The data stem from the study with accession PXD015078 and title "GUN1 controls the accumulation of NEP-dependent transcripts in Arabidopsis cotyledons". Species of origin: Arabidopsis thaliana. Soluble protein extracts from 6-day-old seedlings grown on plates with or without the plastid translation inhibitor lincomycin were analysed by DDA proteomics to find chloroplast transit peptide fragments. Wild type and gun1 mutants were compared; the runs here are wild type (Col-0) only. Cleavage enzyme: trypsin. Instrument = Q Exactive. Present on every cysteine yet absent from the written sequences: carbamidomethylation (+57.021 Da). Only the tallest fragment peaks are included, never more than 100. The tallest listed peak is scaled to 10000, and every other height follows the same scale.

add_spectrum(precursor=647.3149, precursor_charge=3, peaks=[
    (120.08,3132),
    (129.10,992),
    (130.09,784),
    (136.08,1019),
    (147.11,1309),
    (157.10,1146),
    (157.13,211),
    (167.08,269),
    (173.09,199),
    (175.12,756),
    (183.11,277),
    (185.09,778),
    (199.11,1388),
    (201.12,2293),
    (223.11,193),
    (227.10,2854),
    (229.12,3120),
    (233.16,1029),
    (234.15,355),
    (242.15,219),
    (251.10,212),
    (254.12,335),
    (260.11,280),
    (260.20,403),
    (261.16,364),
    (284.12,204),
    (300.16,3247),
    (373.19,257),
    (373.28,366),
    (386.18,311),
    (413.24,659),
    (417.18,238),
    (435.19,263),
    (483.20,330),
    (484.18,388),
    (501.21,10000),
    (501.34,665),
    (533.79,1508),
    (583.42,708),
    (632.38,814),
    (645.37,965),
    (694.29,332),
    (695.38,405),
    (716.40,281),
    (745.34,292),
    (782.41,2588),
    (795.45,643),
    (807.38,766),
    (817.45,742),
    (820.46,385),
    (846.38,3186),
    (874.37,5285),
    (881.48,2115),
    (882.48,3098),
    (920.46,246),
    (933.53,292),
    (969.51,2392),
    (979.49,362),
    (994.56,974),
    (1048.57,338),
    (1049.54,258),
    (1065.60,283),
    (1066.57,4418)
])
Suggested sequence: RNDDFPEPSSYMQLLK
Confidence: 0.99
Chemical formula: C85H130N22O28S
Mass error: +4.3 ppm
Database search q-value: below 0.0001
Order taken from the database: R1-D3, F5-P6
Fragment annotation: y1 +K = 147.11; y2 +L = 260.20; y3 +L = 373.28; y4 +Q = 501.34; y5 +M = 632.38; y6 +Y = 795.45; y7 +S = 882.48; y8 +S = 969.51; y9 +P = 1066.57; y9++ = 533.79; b3 +RND = 386.18; b4 +D = 501.21; b6 +FP = 745.34; b7 +E = 874.37; y1-H2O = 129.10; y1-NH3 = 130.09; y9-NH3 = 1049.54; b4-H2O = 483.20; b4-NH3 = 484.18; a7 = 846.38; internal PS-CO = 157.10; internal PS-H2O = 167.08; internal PS = 185.09; internal PE-CO = 199.11; internal SY-CO = 223.11; internal PE = 227.10; internal QL = 242.15; internal SY = 251.10; internal MQ = 260.11; internal MQL = 373.19; internal PSSY = 435.19; internal PSSYMQ = 694.29; imm F = 120.08; imm Y = 136.08